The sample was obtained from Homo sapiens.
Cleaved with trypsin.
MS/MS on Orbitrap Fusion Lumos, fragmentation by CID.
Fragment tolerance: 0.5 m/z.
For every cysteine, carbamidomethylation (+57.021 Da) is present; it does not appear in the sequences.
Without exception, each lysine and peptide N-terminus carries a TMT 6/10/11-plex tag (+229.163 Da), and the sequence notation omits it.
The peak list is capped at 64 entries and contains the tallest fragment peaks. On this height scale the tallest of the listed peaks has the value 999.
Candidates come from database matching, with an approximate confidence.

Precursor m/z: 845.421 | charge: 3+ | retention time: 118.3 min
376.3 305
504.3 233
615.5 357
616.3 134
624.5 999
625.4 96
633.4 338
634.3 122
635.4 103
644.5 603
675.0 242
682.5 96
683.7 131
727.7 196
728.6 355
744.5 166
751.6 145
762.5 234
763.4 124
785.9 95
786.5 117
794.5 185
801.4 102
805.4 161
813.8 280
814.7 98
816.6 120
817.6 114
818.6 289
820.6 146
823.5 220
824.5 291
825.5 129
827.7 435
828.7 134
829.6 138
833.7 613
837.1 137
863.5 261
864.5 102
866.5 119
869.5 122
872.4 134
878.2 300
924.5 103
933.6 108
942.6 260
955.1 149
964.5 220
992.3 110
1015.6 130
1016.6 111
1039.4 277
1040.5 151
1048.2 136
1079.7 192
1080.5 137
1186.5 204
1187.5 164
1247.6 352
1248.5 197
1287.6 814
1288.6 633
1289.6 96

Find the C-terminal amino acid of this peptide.
Lysine (K).

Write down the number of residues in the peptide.
Residues: 17.

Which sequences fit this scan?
{"FEGPYTDFTPWTTEEQK": 0.99}

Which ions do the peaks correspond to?
376.3: y1, 504.3: y2, 624.5: y8 2+, 633.4: y3, 634.3: y3 M+1, 644.5: b9 2+, 675.0: y9 2+, 762.5: y4, 763.4: y4 M+1, 785.9: b11 2+, 805.4: b5-H2O, 823.5: b5, 863.5: y5, 864.5: y5 M+1, 878.2: b13-H2O 2+, 924.5: b6, 942.6: b14-H2O 2+, 964.5: y6, 1039.4: b7, 1040.5: b7 M+1, 1079.7: y16 2+, 1186.5: b8, 1187.5: b8 M+1, 1247.6: y8, 1248.5: y8 M+1, 1287.6: b9, 1288.6: b9 M+1

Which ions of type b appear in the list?
b5, b6, b7, b8, b9 and b11.